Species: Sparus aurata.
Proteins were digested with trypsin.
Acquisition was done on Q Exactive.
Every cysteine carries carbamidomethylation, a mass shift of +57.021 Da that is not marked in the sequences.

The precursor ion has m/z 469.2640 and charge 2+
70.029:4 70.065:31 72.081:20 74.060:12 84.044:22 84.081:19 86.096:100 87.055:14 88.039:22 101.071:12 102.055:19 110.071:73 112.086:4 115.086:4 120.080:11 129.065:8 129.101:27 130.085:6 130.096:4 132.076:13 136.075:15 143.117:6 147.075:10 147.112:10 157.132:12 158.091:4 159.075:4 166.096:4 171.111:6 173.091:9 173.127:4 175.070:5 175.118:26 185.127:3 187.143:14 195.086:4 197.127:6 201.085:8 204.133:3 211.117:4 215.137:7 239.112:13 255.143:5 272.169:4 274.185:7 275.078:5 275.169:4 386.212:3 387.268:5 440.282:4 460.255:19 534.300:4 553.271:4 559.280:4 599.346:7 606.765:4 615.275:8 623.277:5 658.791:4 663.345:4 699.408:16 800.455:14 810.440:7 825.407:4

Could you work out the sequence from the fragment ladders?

The precursor m/z of 469.2640 at charge 2+ translates to a neutral mass of 936.513 Da.

Stepping through the y ions from the C-terminus, beginning from water plus a proton (19.018):
y1 175.118: +156.100 = R
y2 272.169: +97.051 = P
y ion 699.408: +427.239 = a stretch that the mass alone does not identify
y ion 800.455: +101.047 = T
Intact peptide (MH+) less the final y ion: 137.07 = H

b ladder (N-terminus first), start = proton (1.007):
b2 239.112: +238.105 = possibly H + T
b ion 553.271: +314.159 = possibly K + W
What is left from the last b ion to MH+ less water: 366.24 = a stretch that the mass alone does not identify

The complement of y 272.169 lies 113.09 from b 553.271: L/I

So far the sequence reads HT<314.159>LPR, with masses in place of the unread parts. Read L as L or I.

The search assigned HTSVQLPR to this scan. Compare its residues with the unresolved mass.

Gap 314.159 -> SVQ (314.159)
The whole peptide comes to 936.514 Da, against 936.513 measured.

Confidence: secure
Peak assignments: 86.096 is imm(L/I) | 110.071 is imm(H) | 70.065 is imm(P) | 175.118 is y1 | 84.044 is imm(Q-NH3) | 72.081 is imm(V) | 460.255 is prec-H2O^2+ | 699.408 is y6 | 800.455 is y7 | 239.112 is b2 | 74.060 is imm(T) | 101.071 is imm(Q) | 255.143 is y2-NH3 | 112.086 is imm(R-NH3) | 272.169 is y2 | 211.117 is a2 | 158.091 is y1-NH3 | 553.271 is b5